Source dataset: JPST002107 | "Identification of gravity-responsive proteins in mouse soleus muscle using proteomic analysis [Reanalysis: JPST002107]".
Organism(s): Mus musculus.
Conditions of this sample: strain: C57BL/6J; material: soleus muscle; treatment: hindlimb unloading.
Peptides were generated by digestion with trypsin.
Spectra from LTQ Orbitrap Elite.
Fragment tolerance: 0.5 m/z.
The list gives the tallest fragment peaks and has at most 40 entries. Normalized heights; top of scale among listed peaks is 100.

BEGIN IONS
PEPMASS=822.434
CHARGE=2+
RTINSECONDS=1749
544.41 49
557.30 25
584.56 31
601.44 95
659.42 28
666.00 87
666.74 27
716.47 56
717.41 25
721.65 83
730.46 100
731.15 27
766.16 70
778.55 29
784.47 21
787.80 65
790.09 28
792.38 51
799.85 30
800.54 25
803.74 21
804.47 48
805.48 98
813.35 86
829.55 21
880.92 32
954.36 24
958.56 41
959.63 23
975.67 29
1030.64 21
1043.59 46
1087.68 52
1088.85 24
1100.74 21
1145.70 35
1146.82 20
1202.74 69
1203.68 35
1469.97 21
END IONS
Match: IAEKDEEIDQLK[Carbamidomethyl]R (about even); else IAEKDEEID[Carbamidomethyl]QLKR (less likely)
Fragment assignments, taking the likeliest candidate: 544.41 [y8++]; 557.30 [b5+]; 601.44 [y4+]; 666.00 [y10++]; 716.47 [y5+]; 717.41 [y5+ iso1]; 730.46 [y11++]; 766.16 [y12++]; 813.35 [precursor-H2O++]; 829.55 [y6+]; 958.56 [y7+]; 959.63 [y7+ iso1]; 1043.59 [b9+]; 1087.68 [y8+]; 1088.85 [y8+ iso1]; 1202.74 [y9+]; 1203.68 [y9+ iso1]; 1469.97 [b12+]